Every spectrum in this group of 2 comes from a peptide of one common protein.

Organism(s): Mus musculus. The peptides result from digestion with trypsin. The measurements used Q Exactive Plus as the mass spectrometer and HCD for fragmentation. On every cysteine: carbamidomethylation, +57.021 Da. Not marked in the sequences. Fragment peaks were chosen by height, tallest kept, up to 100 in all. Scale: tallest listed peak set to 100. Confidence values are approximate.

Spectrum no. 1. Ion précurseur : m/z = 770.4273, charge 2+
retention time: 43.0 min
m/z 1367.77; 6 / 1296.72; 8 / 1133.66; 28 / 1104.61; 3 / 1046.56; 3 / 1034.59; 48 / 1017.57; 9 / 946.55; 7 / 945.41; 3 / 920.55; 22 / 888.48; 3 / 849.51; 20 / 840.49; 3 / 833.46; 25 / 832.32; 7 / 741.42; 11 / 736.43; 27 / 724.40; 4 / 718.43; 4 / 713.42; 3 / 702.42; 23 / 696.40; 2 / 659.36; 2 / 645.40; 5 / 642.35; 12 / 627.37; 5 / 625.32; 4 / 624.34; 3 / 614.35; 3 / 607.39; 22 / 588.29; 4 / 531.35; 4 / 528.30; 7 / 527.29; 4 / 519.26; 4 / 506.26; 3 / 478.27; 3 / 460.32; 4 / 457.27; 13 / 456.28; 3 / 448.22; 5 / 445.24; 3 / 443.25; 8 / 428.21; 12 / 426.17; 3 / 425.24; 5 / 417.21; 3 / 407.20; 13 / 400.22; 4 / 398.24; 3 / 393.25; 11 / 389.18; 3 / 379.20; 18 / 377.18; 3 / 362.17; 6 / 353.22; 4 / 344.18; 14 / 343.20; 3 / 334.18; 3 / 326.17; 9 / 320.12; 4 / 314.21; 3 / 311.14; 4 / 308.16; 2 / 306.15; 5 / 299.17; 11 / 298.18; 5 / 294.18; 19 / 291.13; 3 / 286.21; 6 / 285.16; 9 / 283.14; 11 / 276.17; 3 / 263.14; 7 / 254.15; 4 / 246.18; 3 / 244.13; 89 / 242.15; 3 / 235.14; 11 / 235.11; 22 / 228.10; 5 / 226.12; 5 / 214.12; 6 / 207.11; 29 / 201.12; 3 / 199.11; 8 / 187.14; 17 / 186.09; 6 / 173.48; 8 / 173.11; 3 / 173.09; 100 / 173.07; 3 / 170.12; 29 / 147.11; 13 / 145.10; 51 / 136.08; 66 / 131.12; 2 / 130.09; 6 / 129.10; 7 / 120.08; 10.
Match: TAAYVNAIEK(hib)VFK
Match confidence: 0.90
What each peak is: 120.08 imm. F | 129.10 y1-H2O | 130.09 y1-NH3 | 136.08 imm. Y | 145.10 a2 | 147.11 y1 | 173.09 b2 | 186.09 internal NA | 207.11 internal AY-CO | 214.12 internal VN | 226.12 b3-H2O | 235.11 internal AY | 235.14 internal YV-CO | 244.13 b3 | 263.14 internal YV | 276.17 y2-H2O | 285.16 internal VNA | 286.21 internal K(hib)V-CO | 294.18 y2 | 299.17 internal NAI | 306.15 internal AAY | 314.21 internal K(hib)V | 326.17 internal EK(hib)-H2O | 334.18 internal AYV | 344.18 internal EK(hib) | 377.18 internal YVN | 379.20 a4 | 389.18 b4-H2O | 393.25 y3 | 398.24 internal VNAI | 407.20 b4 | 425.24 internal EK(hib)V-H2O | 428.21 internal NAIE | 443.25 internal EK(hib)V | 448.22 internal AYVN | 457.27 internal IEK(hib) | 506.26 b5 | 528.30 internal AIEK(hib) | 607.39 y4 | 718.43 y5-H2O | 736.43 y5 | 849.51 y6 | 920.55 y7 | 1017.57 y8-NH3 | 1034.59 y8 | 1133.66 y9 | 1296.72 y10 | 1367.77 y11

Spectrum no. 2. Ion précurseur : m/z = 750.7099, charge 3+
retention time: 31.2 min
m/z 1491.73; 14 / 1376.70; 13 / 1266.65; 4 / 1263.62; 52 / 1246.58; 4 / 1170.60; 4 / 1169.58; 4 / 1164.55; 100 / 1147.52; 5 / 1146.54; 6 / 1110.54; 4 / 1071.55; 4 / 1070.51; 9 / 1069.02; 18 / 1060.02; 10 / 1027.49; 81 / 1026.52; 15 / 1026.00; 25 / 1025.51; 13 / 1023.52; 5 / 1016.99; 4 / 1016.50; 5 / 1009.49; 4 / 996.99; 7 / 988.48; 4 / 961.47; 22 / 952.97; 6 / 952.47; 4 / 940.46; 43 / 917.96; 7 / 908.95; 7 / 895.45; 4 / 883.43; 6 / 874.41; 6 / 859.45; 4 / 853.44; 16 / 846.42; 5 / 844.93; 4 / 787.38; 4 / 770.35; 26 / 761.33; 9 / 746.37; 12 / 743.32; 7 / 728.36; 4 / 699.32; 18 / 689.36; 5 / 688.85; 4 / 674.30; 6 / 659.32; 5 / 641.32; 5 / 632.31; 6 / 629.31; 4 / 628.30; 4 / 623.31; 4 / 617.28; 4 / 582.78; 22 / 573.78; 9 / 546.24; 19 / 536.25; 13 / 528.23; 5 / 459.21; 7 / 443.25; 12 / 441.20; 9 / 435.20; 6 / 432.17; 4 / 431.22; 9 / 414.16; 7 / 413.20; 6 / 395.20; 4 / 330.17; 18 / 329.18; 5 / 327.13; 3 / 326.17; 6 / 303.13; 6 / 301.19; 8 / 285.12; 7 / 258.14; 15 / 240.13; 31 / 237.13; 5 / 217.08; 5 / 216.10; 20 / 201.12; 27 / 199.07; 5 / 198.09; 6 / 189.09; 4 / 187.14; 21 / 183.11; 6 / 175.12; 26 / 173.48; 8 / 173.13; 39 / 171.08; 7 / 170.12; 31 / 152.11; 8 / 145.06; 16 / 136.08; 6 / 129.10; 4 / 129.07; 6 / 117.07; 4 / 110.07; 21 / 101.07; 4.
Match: ISGASEK(hib)DIVHSGLAYTMER
Match confidence: 0.90
What each peak is: 101.07 internal GA-CO | 110.07 imm. H | 117.07 internal SG-CO | 129.07 internal GA | 136.08 imm. Y | 145.06 internal SG | 173.13 a2 | 175.12 y1 | 183.11 b2-H2O | 189.09 internal SE-CO | 198.09 internal SGA-H2O | 199.07 internal SE-H2O | 201.12 b2 | 216.10 internal SGA | 217.08 internal SE | 237.13 internal VH | 240.13 b3-H2O | 258.14 b3 | 301.19 a4 | 303.13 internal SGAS | 329.18 b4 | 330.17 internal K(hib)D | 413.20 internal SEK(hib)-H2O | 431.22 internal SEK(hib) | 435.20 y3 | 441.20 internal EK(hib)D-H2O | 443.25 internal K(hib)DI | 459.21 internal EK(hib)D | 536.25 y4 | 546.24 internal SEK(hib)D | 573.78 y10-H2O^2 | 582.78 y10^2 | 623.31 y11-H2O^2 | 632.31 y11^2 | 688.85 y12^2 | 689.36 y12^2 isotope | 699.32 y5 | 746.37 y13^2 | 770.35 y6 | 846.42 a8 | 853.44 y14^2 | 874.41 b8 | 883.43 y7 | 908.95 y15-H2O^2 | 917.96 y15^2 | 940.46 y8 | 952.47 y16-H2O^2 | 952.97 y16-H2O^2 isotope | 961.47 y16^2 | 988.48 y17-NH3^2 | 996.99 y17^2 | 1016.50 y18-H2O^2 | 1016.99 y18-NH3^2 | 1025.51 y18^2 | 1026.00 y18^2 isotope | 1027.49 y9 | 1060.02 y19-H2O^2 | 1069.02 y19^2 | 1146.54 y10-H2O | 1147.52 y10-NH3 | 1164.55 y10 | 1246.58 y11-NH3 | 1263.62 y11 | 1376.70 y12 | 1491.73 y13

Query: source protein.
Glutamate dehydrogenase 1, mitochondrial (Glud1, P26443).

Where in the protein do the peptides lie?
ISGASEKDIVHSGLAYTMER (497-516), TAAYVNAIEKVFK (536-548).

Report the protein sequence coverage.
A total of 33 of 558 residues (6%).